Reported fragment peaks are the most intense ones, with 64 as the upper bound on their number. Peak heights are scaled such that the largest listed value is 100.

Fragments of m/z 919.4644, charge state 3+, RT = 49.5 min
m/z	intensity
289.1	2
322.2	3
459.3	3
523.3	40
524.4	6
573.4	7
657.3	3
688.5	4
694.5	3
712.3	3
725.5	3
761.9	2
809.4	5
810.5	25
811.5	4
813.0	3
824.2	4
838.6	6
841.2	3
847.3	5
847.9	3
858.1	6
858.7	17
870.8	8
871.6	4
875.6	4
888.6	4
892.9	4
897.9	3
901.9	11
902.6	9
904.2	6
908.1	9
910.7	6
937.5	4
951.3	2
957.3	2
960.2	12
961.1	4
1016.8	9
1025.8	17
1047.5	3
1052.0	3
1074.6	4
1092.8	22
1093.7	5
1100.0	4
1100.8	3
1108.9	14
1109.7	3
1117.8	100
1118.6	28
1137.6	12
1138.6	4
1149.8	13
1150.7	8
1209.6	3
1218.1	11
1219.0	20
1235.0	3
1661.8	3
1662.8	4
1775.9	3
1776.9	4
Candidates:
  ALHHNPVTFSRDEDSIVISDPHAAK, probability 90%
Monoisotopic mass: 2755.3678 Da | Share of listed intensity explained: 57% | Bond coverage: 10 of 24 | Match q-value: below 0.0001 | From protein: phosphomevalonate kinase (mvaK2, A0A0H3K785) | Protein's organism: Staphylococcus aureus | Order taken from the database: A1-H3, P6-D12, E13-D14, S15-I16, S19-D20, P21-H22, A23-K25
Identified fragments: 289.1 y3+; 322.2 b3+; 459.3 b4+; 523.3 y5+; 524.4 y5+ isotope; 573.4 b5+; 688.5 b12++; 725.5 y7+; 810.5 b14++; 838.6 y8+; 901.9 b16-H2O++ or b16-NH3++; 910.7 b16++; 937.5 y9+; 960.2 b17++; 1016.8 b18++; 1092.8 y20++; 1108.9 b20-H2O++; 1117.8 b20++; 1137.6 y11+; 1138.6 y11+ isotope; 1149.8 y21++; 1218.1 y22++

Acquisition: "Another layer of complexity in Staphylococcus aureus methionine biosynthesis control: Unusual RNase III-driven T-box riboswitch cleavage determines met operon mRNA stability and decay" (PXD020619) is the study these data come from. The specimen is from Staphylococcus aureus subsp. aureus str. Newman. Experimental condition: strain: Newman; material: cells; medium: chemically defined medium without methionine; treatment: methionine addition after methionine deprivation; dose: 10 mM methionine; time: 240 min after methionine addition; method: Orbitrap Elite, label-free. Proteins were proteolysed with trypsin. Acquired with CID fragmentation. Fragment m/z values are accurate only to about 0.5.